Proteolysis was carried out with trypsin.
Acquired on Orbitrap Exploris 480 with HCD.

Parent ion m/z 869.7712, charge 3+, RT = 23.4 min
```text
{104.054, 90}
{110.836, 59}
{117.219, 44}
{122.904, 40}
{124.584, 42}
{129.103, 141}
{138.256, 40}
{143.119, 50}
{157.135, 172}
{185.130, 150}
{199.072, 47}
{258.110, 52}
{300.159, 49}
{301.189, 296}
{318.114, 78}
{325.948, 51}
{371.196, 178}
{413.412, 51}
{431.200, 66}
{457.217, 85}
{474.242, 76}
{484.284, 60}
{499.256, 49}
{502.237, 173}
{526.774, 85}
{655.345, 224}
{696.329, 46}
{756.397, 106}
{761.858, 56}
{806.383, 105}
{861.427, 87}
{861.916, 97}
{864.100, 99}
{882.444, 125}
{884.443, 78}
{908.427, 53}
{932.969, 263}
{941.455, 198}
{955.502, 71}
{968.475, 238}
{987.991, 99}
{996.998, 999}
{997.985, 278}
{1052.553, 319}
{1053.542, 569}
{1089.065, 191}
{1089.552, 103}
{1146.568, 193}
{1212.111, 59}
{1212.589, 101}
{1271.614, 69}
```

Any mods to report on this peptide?
Negative.

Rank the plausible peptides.
1) ALMDALGATGRPASQDPAQTPAADGPK (99%)

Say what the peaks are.
104.054 (imm. M), 129.103 (y1-H2O), 157.135 (a2), 185.130 (b2), 258.110 (int. AAD), 300.159 (int. DAL), 301.189 (y3), 318.114 (int. MDA), 431.200 (b4), 474.242 (a5), 502.237 (b5), 526.774 (y11^2+), 655.345 (y7), 756.397 (y8), 864.100 (precursor-NH3^3+), 882.444 (y18^2+), 884.443 (y9), 932.969 (y19^2+), 955.502 (y10), 968.475 (y20^2+), 987.991 (y21-H2O^2+), 996.998 (y21^2+), 1052.553 (y11), 1053.542 (y22^2+), 1089.065 (y23^2+), 1146.568 (y24^2+), 1212.111 (y25^2+)